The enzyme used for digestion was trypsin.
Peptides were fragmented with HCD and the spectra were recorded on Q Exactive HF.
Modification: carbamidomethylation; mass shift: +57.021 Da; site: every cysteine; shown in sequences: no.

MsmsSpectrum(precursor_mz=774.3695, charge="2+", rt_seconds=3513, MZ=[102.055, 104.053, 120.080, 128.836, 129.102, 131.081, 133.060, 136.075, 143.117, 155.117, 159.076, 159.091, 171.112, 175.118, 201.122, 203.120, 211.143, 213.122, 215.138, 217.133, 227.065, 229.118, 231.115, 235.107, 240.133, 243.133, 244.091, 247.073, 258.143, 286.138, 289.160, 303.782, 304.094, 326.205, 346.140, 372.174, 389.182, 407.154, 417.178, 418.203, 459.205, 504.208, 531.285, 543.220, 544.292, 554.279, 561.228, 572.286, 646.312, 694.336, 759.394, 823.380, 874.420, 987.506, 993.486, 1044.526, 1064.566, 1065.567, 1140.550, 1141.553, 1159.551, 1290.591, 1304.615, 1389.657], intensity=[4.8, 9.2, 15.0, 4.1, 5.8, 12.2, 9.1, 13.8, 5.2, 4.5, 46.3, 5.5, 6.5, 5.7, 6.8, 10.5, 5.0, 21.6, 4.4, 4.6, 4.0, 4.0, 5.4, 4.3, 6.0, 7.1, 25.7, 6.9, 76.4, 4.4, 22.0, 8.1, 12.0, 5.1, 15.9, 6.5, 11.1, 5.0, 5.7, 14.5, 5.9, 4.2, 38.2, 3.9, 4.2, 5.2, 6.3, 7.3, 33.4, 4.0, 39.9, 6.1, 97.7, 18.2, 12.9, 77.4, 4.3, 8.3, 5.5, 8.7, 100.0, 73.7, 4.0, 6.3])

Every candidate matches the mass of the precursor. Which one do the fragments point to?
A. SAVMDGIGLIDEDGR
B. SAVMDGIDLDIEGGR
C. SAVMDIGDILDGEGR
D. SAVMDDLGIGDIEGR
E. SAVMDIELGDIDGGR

B: SAVMDGIDLDIEGGR.

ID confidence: 0.99
Ion assignments: y(1) = 175.118; y(3) = 289.160; y(4) = 418.203; y(5) = 531.285; y(6) = 646.312; y(7) = 759.394; y(8) = 874.420; y(9) = 987.506; y(10) = 1044.526; y(11) = 1159.551; y(12) = 1290.591; y(13) = 1389.657; b(2) = 159.076; b(3) = 258.143; b(4) = 389.182; b(5) = 504.208; b(6) = 561.228; b(3)-H2O = 240.133; b(6)-H2O = 543.220; a(2) = 131.081; int(AV-CO) = 143.117; int(AV) = 171.112; int(ID-CO) = 201.122; int(VM-CO) = 203.120; int(IE-CO) = 215.138; int(ID) = 229.118; int(VM) = 231.115; int(IE) = 243.133; int(EGG) = 244.091; int(MD) = 247.073; int(DGI) = 286.138; int(MDG) = 304.094; int(VMD) = 346.140; int(AVMD) = 417.178; Imm-E = 102.055; Imm-M = 104.053